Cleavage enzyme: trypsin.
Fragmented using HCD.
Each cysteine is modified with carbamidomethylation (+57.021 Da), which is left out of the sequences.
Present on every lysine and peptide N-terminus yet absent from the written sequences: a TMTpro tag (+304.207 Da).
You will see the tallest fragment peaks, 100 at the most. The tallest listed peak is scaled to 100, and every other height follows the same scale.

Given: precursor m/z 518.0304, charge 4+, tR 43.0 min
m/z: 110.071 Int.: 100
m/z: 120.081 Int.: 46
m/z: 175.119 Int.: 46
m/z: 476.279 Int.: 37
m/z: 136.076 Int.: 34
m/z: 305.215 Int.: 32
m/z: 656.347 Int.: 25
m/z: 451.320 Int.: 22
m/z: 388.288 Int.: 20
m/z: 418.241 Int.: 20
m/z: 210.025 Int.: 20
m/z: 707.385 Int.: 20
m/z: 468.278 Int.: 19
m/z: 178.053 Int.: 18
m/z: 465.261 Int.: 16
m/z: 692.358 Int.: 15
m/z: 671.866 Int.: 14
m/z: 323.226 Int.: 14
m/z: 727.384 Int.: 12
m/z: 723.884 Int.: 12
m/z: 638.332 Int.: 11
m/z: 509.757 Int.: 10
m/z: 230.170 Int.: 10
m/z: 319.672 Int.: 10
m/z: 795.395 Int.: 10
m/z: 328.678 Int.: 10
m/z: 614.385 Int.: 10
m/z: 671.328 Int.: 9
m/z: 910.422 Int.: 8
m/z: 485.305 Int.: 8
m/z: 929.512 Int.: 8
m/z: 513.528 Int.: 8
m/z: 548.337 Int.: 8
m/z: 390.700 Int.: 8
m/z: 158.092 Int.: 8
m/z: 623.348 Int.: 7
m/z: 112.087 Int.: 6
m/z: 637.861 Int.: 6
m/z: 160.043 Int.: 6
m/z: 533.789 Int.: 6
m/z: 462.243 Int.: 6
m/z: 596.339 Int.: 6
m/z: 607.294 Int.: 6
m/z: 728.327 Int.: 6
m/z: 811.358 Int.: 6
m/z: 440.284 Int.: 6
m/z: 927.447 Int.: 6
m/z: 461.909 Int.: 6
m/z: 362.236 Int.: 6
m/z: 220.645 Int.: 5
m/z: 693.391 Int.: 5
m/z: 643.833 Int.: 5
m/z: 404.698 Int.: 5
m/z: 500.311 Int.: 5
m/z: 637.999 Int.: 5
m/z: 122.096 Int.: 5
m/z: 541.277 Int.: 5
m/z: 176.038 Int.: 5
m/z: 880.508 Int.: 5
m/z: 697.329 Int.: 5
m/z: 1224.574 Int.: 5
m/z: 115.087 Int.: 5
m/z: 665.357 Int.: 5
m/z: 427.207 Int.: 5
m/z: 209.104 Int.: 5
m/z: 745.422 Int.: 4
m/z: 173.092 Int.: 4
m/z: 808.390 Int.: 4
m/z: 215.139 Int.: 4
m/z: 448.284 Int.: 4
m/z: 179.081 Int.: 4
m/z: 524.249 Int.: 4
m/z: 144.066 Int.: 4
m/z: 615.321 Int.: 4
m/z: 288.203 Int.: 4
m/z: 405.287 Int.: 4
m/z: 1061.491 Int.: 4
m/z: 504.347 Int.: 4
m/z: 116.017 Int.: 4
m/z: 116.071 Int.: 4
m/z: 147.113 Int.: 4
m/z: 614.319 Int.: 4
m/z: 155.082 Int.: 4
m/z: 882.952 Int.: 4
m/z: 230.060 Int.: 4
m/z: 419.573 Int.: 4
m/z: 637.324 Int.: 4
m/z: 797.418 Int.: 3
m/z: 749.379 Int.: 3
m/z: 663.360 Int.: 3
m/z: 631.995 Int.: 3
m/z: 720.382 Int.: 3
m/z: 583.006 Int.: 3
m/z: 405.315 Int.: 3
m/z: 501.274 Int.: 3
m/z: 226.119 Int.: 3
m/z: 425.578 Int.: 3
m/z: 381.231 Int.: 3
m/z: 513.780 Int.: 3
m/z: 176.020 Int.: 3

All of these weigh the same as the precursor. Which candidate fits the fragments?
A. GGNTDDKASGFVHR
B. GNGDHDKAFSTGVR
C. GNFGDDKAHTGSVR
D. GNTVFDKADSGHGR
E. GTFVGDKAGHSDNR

Option: C; peptide: GNFGDDKAHTGSVR.

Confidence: 0.99
Matched peaks: imm H = 110.071; imm F = 120.081; y1 = 175.119; b2 = 476.279; cleaved tag = 305.215; y6 = 656.347; y4 = 418.241; b8^2 = 707.385; b7^2 = 671.866; y7 = 727.384; y11^2 = 723.884; y6-H2O = 638.332; y6-H2O^2 = 319.672; b5 = 795.395; y6^2 = 328.678; b6 = 910.422; precursor-H2O^4 = 513.528; int(DK) = 548.337; y1-NH3 = 158.092; b3 = 623.348; imm R-NH3 = 112.087; y9^2 = 637.861; b1 = 362.236; int(AH) = 209.104; a2 = 448.284; int(KA) = 504.347; y12^2 = 797.418; b7-NH3^2 = 663.360; int(GDDK) = 720.382; y5-H2O = 501.274; y9^3 = 425.578; precursor-H2O^4 isotope = 513.780